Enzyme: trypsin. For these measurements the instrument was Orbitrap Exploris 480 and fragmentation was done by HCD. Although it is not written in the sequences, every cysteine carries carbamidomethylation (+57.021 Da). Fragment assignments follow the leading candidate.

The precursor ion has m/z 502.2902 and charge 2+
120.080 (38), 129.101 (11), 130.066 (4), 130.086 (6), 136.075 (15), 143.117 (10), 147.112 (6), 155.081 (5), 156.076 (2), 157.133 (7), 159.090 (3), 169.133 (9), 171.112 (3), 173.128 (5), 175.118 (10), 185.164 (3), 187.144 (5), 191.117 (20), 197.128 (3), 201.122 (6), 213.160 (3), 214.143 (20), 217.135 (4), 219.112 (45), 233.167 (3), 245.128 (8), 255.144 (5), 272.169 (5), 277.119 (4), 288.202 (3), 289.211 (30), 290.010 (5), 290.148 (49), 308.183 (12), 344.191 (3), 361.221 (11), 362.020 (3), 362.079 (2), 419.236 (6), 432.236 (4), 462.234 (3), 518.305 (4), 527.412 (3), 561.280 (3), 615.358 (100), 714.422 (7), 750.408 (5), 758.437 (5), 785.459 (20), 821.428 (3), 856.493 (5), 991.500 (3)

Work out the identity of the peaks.
120.080 is imm. F | 143.117 is internal AV-CO | 169.133 is internal VP-CO | 171.112 is internal AV | 175.118 is y1 | 191.117 is a2 | 197.128 is internal VP | 219.112 is b2 | 245.128 is internal FP | 255.144 is y2-NH3 | 272.169 is y2 | 290.148 is b3 | 308.183 is y5++ | 419.236 is y3 | 518.305 is y4 | 615.358 is y5 | 714.422 is y6 | 785.459 is y7 | 856.493 is y8

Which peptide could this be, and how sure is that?
#1 FAAVPVFPR 99%